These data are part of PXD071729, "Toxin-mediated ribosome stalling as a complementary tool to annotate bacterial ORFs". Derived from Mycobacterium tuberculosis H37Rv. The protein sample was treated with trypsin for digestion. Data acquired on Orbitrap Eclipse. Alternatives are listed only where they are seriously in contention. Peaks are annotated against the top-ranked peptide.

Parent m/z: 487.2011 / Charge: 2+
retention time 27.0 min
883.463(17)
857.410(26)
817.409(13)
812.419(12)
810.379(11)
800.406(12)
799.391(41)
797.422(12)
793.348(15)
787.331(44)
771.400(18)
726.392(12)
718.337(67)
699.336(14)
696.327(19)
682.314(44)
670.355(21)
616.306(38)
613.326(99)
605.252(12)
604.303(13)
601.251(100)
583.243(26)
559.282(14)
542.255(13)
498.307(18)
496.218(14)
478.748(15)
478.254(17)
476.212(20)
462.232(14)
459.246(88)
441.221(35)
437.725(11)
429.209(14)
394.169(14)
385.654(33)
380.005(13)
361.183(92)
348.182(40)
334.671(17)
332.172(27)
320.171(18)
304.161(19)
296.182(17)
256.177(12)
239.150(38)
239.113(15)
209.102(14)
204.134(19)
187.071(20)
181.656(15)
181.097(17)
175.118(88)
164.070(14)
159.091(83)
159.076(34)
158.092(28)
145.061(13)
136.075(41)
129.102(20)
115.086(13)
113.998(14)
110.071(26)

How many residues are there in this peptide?
7 residues in total.

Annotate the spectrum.
m/z 175.118: y1 +R
m/z 304.161: y2 +E
m/z 441.221: y3 +H
m/z 601.251: y4 +C[+57.0215]
m/z 787.331: y5 +W
m/z 394.169: y5++
m/z 187.071: b2 +DA
m/z 158.092: y1-NH3
m/z 583.243: y4-H2O
m/z 385.654: y5-NH3++
m/z 159.076: a2
m/z 110.071: H immonium
m/z 159.091: W immonium

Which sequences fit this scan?
DAWC[+57.0215]HER (prob. 99%)

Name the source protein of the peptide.
[Acyl-carrier-protein] phosphodiesterase PptH (pptH, I6YEE1), residues 177 to 183.

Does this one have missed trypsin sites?
The peptide contains none.